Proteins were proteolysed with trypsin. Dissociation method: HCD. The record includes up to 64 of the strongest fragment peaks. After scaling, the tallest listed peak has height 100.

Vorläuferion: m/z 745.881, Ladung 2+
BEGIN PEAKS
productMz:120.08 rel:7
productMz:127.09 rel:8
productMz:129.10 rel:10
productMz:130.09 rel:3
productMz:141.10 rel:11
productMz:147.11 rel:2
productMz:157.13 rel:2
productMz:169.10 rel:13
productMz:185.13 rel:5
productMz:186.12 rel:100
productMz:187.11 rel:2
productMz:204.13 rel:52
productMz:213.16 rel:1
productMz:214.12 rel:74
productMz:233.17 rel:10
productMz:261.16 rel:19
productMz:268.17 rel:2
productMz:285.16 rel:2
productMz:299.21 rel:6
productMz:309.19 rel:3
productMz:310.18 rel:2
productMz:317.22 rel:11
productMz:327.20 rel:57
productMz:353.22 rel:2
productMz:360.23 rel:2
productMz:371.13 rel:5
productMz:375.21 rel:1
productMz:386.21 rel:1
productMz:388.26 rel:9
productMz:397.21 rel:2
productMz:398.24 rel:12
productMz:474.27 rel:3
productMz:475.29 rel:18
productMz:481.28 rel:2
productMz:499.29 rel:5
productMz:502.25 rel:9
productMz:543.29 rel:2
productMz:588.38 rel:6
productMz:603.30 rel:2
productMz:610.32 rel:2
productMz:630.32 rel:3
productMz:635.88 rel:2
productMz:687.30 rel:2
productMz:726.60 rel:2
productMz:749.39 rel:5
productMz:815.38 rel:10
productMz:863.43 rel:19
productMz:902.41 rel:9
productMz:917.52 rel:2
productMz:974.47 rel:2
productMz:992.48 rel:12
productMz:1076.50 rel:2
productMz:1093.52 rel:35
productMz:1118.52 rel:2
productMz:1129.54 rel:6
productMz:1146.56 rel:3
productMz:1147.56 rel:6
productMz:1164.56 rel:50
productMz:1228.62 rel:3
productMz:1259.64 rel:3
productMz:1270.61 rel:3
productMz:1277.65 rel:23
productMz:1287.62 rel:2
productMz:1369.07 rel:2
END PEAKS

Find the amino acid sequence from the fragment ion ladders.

The uncharged mass of the precursor at m/z 745.881 (2+) is 1489.747 Da.

y ladder, read from the C-terminal end, beginning with water plus a proton (19.018):
y1 147.11: +128.09 = K
y2 204.13: +57.02 = G
y3 317.22: +113.09 = L/I
y4 388.26: +71.04 = A
y5 475.29: +87.03 = S
y6 588.38: +113.09 = L/I
y8 863.43: +275.05 = possibly C(+57.02) + D (order not shown)
y9 992.48: +129.05 = E
y10 1093.52: +101.04 = T
y11 1164.56: +71.04 = A
y12 1277.65: +113.09 = L/I
Subtracting the last y ion from MH+: 213.10 = possibly G + R, or N + V (order not shown)

Start at 1.007 (a proton) and follow the b series from the N-terminus:
b2 214.12: +213.11 = possibly G + R, or N + V (order not shown)
b3 327.20: +113.08 = L/I
b4 398.24: +71.04 = A
b5 499.29: +101.05 = T
b ion 1287.62: +788.33 = an unassigned stretch
The whole peptide (MH+ - H2O) lies 185.12 above the last b ion, matching possibly G + K (order not shown)

Reading, N- to C-terminus: <213.11>LATE<275.05>LSALGK (unresolved stretches are given as masses). L stands for leucine or isoleucine, which have the same mass.

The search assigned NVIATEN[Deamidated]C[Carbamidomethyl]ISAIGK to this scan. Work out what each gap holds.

213.11 Da is NV, whose residues add up to 213.111.
275.05 Da is N[Deamidated]C[Carbamidomethyl], whose residues add up to 275.058.
The whole peptide comes to 1489.745 Da, against 1489.747 measured.

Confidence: 99%
Explained peaks: 186.12 [a2], 214.12 [b2], 327.20 [b3], 204.13 [y2], 1164.56 [y11], 1093.52 [y10], 1277.65 [y12], 863.43 [y8], 475.29 [y5], 398.24 [b4], 992.48 [y9], 317.22 [y3], 129.10 [y1-H2O], 388.26 [y4], 299.21 [a3], 588.38 [y6], 185.13 [internal IA], 499.29 [b5], 309.19 [b3-H2O], 1259.64 [y12-H2O], 1270.61 [b12-NH3], 130.09 [y1-NH3], 630.32 [y12-H2O(2+)], 1146.56 [y11-H2O], 147.11 [y1], 610.32 [b6-H2O], 1076.50 [y10-NH3], 1287.62 [b12], 310.18 [b3-NH3], 157.13 [internal IA-CO], 187.11 [y2-NH3], 974.47 [y9-H2O], 481.28 [b5-H2O], 213.16 [internal VI]